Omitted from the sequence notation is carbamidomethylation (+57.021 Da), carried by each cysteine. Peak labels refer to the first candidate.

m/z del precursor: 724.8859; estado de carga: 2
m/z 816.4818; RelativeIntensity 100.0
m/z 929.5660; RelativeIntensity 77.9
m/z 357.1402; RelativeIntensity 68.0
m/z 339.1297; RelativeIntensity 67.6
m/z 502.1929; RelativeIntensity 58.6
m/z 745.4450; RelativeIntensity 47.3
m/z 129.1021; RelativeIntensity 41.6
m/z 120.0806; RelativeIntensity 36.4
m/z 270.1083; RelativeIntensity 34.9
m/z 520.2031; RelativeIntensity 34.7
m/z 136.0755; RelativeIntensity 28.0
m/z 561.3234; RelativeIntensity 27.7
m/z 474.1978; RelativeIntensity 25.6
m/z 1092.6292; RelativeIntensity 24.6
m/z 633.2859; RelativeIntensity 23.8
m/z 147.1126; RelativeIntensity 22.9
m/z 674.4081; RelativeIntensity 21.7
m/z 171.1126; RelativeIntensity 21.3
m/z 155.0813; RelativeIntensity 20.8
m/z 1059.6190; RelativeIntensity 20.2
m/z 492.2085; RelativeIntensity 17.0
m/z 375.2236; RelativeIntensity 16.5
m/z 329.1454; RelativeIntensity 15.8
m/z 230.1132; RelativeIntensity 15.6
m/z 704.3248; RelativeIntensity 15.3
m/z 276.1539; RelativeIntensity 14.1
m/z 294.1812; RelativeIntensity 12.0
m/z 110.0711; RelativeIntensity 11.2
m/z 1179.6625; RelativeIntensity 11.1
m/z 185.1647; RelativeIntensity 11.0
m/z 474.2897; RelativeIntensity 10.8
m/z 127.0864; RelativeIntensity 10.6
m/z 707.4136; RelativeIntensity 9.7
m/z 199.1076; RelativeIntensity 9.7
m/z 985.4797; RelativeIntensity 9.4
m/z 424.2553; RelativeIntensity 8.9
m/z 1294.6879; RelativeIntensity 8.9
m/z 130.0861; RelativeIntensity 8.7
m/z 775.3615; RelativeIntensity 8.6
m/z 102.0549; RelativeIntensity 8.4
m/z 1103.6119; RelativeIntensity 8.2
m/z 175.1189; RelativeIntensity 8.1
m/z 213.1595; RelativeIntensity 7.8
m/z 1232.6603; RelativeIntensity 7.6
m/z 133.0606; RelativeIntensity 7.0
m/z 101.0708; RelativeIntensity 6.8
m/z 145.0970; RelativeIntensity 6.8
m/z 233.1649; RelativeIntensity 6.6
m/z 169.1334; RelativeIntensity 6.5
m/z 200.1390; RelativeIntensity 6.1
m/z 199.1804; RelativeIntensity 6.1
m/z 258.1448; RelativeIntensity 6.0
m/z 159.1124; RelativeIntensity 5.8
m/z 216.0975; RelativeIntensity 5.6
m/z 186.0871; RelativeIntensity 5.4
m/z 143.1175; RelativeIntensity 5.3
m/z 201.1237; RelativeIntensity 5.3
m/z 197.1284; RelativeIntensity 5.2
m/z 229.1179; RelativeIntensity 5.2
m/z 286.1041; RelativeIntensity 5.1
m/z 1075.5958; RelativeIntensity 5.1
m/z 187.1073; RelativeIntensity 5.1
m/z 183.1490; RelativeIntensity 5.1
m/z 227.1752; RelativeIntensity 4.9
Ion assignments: y1+ +K (147.1126) | y2+ +E (276.1539) | y3+ +V (375.2236) | y4+ +V (474.2897) | y5+ +S (561.3234) | y6+ +L (674.4081) | y7+ +A (745.4450) | y8+ +A (816.4818) | y9+ +L (929.5660) | y10+ +Y (1092.6292) | y11+ +S (1179.6625) | y12+ +D (1294.6879) | b2+ +[Delta:H(2)C(2)]-AG (155.0813) | b3+ +D (270.1083) | b4+ +S (357.1402) | b5+ +Y (520.2031) | b6+ +L (633.2859) | b7+ +A (704.3248) | b8+ +A (775.3615) | y1-H2O+ (129.1021) | y1-NH3+ (130.0861) | y2-H2O+ (258.1448) | y10-NH3+ (1075.5958) | b4-H2O+ (339.1297) | b5-H2O+ (502.1929) | a2+ (127.0864) | a4+ (329.1454) | a5+ (492.2085) | internal-SV-CO (159.1124) | internal-SV (187.1073) | internal-LS (201.1237) | internal-VE (229.1179) | imm(E) (102.0549) | imm(Y) (136.0755)
Best hit: [Delta:H(2)C(2)]-AGDSYLAALSVVEK
Assignment confidence: 90%
Next best: none found
Calculated mass: 1447.7559 Da; Precursor mass error: +1.0 ppm; Intensity explained: 74%; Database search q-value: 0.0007; Precursor neutral mass: 1447.757 Da; Residues the ladder does not order: A1-G2

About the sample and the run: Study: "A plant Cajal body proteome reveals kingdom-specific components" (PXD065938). The sample was taken from Nicotiana benthamiana. The sample: material: leaf nuclear fractions and isolated Cajal bodies; extract: fluorescence-activated sorted nuclei and particles, crosslink reversed; method: label-free, Orbitrap Exploris 480, top20 HCD; pooled peak list. Proteolysis: trypsin. Multiply charged fragments may be listed at their singly charged m/z, since the data were charge-deconvoluted.